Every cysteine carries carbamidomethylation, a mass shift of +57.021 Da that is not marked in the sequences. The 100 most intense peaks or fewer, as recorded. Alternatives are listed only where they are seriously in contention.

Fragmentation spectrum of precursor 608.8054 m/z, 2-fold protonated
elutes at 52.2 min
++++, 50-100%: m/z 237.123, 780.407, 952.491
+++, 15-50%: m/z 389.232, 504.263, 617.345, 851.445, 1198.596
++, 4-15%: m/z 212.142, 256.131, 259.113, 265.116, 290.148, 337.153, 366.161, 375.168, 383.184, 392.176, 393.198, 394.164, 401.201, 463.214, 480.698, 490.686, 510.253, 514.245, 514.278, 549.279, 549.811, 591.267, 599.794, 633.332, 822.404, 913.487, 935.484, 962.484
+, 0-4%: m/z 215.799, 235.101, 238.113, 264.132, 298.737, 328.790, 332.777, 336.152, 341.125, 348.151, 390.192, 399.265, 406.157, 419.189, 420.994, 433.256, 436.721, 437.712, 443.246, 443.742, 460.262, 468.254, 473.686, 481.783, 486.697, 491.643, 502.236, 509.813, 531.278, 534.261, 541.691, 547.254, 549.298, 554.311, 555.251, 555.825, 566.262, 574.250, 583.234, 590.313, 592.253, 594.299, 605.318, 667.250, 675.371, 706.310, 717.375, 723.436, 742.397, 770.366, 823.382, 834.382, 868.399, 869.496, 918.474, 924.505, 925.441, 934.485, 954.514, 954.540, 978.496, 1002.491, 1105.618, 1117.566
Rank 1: TYTAYLDLEK
Estimated probability: 99%
Alternatives: none
Bond coverage: 6 of 9
Peak identities:
952.491  y8
237.123  a2
780.407  y6
851.445  y7
389.232  y3
617.345  y5
504.263  y4
392.176  int YLD
366.161  b3
463.214  int AYLD
549.279  y9-H2O(2+)
265.116  b2
599.794  precursor-H2O(2+)
336.152  int YTA
934.485  y8-H2O
348.151  b3-H2O
419.189  b4-H2O

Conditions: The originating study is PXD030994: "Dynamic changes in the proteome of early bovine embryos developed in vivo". This one is from Bos taurus. The study follows proteome changes across preimplantation development of bovine embryos produced in vivo in superovulated, inseminated donor cows. Pools of embryos at successive stages (8-12 cell, morula, compact morula, blastocyst in these runs) were compared by label-free spectral counting, with pairwise comparisons between consecutive stages. Recorded for this sample: strain: Holstein (donor dams); material: pooled embryos; setting: developed in vivo; time: blastocyst. The protease used was trypsin. Instrument = timsTOF Pro.